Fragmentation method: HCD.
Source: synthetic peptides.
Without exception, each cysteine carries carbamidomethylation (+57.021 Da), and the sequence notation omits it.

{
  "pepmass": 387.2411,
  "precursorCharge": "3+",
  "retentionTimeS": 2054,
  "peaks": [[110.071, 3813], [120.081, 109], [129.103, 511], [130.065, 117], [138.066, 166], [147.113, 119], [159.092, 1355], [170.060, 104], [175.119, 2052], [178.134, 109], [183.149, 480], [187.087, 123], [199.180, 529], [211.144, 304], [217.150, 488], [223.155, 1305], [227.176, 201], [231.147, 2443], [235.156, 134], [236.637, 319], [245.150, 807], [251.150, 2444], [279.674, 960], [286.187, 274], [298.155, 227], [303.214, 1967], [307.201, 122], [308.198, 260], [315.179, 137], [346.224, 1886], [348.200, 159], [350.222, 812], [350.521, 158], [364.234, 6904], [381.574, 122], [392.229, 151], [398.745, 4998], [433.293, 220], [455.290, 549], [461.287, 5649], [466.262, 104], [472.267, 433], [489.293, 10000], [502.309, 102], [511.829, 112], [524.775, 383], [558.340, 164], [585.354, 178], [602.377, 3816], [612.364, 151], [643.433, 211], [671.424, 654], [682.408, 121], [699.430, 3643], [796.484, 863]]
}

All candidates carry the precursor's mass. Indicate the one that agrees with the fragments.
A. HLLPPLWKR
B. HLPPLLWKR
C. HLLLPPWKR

Pick A, HLLPPLWKR. In terms of matched b and y ions, the counts are 18 for A, 12 for B and 11 for C.

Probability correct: 99%
Peaks accounted for: 489.29 [y3] | 364.23 [b3] | 461.29 [b4] | 398.75 [y6(2+)] | 602.38 [y4] | 110.07 [immonium H] | 699.43 [y5] | 251.15 [b2] | 231.15 [b4(2+)] | 175.12 [y1] | 303.21 [y2] | 346.22 [b3-H2O] | 159.09 [immonium W] | 223.16 [a2] | 279.67 [b5(2+)] | 796.48 [y6] | 350.22 [y5(2+)] | 245.15 [y3(2+)] | 671.42 [b6] | 455.29 [y7(2+)] | 199.18 [internal LL-CO] | 183.15 [internal LP-CO] | 472.27 [y3-NH3] | 236.64 [y3-NH3(2+)] | 211.14 [internal LP] | 286.19 [y2-NH3] | 308.20 [internal LPP] | 433.29 [a4] | 643.43 [a6] | 227.18 [internal LL] | 585.35 [y4-NH3] | 558.34 [b5] | 315.18 [internal WK] | 682.41 [y5-NH3] | 511.83 [y8(2+)]